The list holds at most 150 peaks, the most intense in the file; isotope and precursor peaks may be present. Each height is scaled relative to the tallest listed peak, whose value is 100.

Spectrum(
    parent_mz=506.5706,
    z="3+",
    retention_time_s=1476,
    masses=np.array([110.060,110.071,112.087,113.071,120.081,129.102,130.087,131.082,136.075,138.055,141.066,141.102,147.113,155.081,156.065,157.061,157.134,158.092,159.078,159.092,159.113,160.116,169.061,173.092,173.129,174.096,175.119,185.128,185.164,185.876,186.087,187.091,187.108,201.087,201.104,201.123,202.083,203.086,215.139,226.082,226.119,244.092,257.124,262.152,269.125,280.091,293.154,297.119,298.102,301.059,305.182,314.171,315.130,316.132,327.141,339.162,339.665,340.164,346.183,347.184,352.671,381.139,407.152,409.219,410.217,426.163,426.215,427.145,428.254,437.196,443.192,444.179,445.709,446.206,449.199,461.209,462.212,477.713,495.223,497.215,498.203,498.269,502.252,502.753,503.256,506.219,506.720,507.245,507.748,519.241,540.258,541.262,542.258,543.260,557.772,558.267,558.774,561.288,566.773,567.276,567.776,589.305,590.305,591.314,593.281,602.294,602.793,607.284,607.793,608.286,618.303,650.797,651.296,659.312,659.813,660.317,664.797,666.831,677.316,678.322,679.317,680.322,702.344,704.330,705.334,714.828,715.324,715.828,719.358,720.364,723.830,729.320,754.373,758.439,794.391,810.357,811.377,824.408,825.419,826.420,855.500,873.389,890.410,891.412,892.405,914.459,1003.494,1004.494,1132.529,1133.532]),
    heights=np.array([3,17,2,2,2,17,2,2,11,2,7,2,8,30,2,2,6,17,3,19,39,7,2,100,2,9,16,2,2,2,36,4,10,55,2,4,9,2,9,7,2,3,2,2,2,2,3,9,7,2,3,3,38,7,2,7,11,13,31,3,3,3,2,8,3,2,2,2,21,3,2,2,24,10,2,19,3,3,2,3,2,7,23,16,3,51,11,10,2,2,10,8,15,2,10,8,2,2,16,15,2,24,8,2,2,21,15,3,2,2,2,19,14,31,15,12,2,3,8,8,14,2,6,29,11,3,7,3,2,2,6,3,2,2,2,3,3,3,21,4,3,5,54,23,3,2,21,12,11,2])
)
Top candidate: AENAEIWDKDGNR (prob. 0.99)
Chemical formula: C63H96N20O24; Monoisotopic mass: 1516.6906 Da; Matched intensity: 60%; Cleavages seen: 11 of 12; Source protein: 4-aminobutyrate aminotransferase apoenzyme (Pden_2338, A1B4I5); Protein positions: 27-39; Species: Paracoccus denitrificans; Order not shown by the fragments: G11-N12
What each peak is:
ion	m/z
immonium R-NH3	112.087
y1-NH3	158.092
immonium W	159.092
a2	173.092
a2 13C	174.096
y1	175.119
int. NA	186.087
int. NA 13C	187.091
b2	201.087
int. EN-H2O	226.082
int. EN	244.092
b3-H2O	297.119
b3-NH3	298.102
int. AEI	314.171
b3	315.130
b3 13C	316.132
y3	346.183
y3 13C	347.184
y6^2+	352.671
y7-NH3^2+	437.196
y4-NH3	444.179
y7^2+	445.709
y4	461.209
y4 13C	462.212
y8^2+	502.252
y8^2+ 13C	502.753
y8^2+ 13C2	503.256
y9-H2O^2+	557.772
y9^2+	566.773
y9^2+ 13C	567.276
y9^2+ 13C2	567.776
y5	589.305
y5 13C	590.305
y10-H2O^2+	593.281
y10^2+	602.294
y10^2+ 13C	602.793
y11-NH3^2+	650.797
y11-NH3^2+ 13C	651.296
y11^2+	659.312
y11^2+ 13C	659.813
y11^2+ 13C2	660.317
y6	704.330
y6 13C	705.334
y12-H2O^2+	714.828
y12-NH3^2+	715.324
y12-NH3^2+ 13C	715.828
y12^2+	723.830
y7-NH3	873.389
y7	890.410
y7 13C	891.412
y8	1003.494
y8 13C	1004.494
y9	1132.529
y9 13C	1133.532
Likely interfering peptide: GGSMHMFSR, 2+, precursor 505.22. Ions: b3 202.083, y2 262.152, y3 409.219, y4 540.258, y5 677.316

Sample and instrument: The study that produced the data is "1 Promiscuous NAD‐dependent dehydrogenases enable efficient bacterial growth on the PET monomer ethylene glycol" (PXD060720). Species of origin: Paracoccus denitrificans SD1. Recorded for this sample: material: cells. Protease: trypsin. The spectra come from Orbitrap Exploris 480, and fragmentation was by HCD.